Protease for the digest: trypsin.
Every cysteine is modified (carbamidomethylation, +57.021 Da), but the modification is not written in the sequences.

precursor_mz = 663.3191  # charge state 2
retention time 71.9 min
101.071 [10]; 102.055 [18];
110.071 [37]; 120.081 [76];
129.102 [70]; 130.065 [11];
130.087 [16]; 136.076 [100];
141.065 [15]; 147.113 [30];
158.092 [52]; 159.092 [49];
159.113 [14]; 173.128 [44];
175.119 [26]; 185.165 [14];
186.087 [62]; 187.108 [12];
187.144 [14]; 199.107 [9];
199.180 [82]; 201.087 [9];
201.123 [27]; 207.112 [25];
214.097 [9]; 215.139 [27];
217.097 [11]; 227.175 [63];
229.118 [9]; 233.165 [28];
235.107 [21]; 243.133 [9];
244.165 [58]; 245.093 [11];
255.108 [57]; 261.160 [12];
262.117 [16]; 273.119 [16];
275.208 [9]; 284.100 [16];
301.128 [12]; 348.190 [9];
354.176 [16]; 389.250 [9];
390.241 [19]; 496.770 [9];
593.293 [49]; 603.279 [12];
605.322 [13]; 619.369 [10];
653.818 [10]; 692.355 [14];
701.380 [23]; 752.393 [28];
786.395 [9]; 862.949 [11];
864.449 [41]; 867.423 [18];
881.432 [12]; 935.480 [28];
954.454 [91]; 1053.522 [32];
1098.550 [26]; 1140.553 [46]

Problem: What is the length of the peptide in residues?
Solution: Residue count: 12.

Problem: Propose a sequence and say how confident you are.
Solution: NASVSDFSELTR (confidence 0.99)

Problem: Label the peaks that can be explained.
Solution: 175.119 y1, 389.250 y3, 605.322 y5, 752.393 y6, 867.423 y7, 954.454 y8, 1053.522 y9, 1140.553 y10, 186.087 b2, 273.119 b3, 255.108 b3-H2O, 354.176 b4-H2O, 158.092 a2, 102.055 immonium E, 120.081 immonium F

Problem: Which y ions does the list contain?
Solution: y1, y3, y5, y6, y7, y8, y9 and y10.